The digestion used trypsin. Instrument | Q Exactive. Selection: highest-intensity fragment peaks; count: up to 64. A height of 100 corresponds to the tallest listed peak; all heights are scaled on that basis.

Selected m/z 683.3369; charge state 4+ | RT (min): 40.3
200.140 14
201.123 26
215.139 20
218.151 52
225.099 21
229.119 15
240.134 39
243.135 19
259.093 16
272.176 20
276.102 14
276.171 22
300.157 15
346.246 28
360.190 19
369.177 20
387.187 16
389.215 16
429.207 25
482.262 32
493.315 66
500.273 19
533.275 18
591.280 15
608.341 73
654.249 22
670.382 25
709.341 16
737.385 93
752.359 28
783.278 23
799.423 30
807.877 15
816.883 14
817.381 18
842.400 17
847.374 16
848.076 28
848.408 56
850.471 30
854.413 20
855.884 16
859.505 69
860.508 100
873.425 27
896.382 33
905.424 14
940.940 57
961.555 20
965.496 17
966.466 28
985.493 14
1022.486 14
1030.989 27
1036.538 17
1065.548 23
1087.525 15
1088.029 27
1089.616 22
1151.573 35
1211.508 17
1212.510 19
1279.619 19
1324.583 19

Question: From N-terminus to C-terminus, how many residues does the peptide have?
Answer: Length: 23 residues.

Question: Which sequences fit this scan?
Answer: AVEEKIEWLESHQDADIEDFKAK - near certain

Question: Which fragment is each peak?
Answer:
200.140 → y2-18
201.123 → y2-17
215.139 → internal IE-28
218.151 → y2
225.099 → internal SH
229.119 → internal VE
243.135 → internal IE
259.093 → internal EE
276.171 → internal FK
300.157 → b3
346.246 → y3
360.190 → y6-18^2
369.177 → internal EEK-18
387.187 → internal EEK
493.315 → y4
500.273 → internal EEKI
608.341 → y5
670.382 → b6
737.385 → y6
752.359 → y13^2
799.423 → b7
807.877 → y14-18^2
816.883 → y14^2
817.381 → y14^2 13C
850.471 → y7
873.425 → y15^2
940.940 → b16^2
965.496 → y8
966.466 → y16^2
985.493 → b8
1030.989 → y17^2
1036.538 → y9
1087.525 → y18^2
1088.029 → y18^2 13C
1151.573 → y10
1279.619 → y11

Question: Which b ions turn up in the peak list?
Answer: b3, b6, b7, b8 and b16.

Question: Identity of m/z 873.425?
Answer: At m/z 873.425 the ion is y15^2, which denotes the last 15 residues (LESHQDADIEDFKAK), charge 2+.

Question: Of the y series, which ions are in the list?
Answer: y2, y3, y4, y5, y6, y7, y8, y9, y10, y11, y13, y14, y15, y16, y17 and y18.

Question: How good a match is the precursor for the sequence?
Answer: Expected m/z 683.3369; deviation 0.0 ppm.